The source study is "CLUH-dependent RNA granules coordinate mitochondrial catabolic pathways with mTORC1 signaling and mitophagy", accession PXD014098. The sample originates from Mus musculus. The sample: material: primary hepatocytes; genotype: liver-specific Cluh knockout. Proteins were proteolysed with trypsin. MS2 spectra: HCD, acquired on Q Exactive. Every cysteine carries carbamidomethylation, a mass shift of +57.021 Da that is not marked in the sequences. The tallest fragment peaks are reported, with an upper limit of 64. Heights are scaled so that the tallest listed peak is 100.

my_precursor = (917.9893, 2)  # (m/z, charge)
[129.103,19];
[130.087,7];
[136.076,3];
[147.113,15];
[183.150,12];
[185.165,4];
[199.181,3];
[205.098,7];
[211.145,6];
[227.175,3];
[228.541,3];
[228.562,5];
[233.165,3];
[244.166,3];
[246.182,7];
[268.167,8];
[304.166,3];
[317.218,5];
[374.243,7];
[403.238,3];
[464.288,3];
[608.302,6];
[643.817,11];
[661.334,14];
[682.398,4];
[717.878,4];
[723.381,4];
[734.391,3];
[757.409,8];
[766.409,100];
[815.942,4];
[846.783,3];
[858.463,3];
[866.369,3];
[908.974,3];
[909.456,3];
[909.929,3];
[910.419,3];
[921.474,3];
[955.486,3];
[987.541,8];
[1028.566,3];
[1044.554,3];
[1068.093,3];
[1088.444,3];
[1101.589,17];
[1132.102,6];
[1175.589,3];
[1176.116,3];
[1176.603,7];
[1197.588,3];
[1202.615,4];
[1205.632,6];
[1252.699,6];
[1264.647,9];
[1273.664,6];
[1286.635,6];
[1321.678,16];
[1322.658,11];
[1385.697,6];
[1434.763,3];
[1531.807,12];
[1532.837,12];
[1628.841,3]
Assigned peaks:
mz,ion
147.113,y(1)
246.182,y(2)
317.218,y(3)
464.288,y(4)
682.398,y(6)
987.541,y(9)
1044.554,y(10)
1101.589,y(11)
1264.647,y(12)
1321.678,y(13)
661.334,y(13)^2
1434.763,y(14)
717.878,y(14)^2
1531.807,y(15)
766.409,y(15)^2
815.942,y(16)^2
205.098,b(2)
304.166,b(3)
734.391,b(7)
129.103,y(1)-H2O
130.087,y(1)-NH3
908.974,precursor-H2O^2
183.150,internal-PL-CO
211.145,internal-PL
268.167,internal-PLG
136.076,Y immonium
ID: FGVPLGYGGPHAAFFAVK (very high)
Mods: none; Monoisotopic mass: 1833.9566 Da; Precursor mass error: +4.0 ppm; Explained intensity: 63%; Protein: Glycine dehydrogenase (decarboxylating), mitochondrial (Gldc, Q91W43); Protein's organism: Mus musculus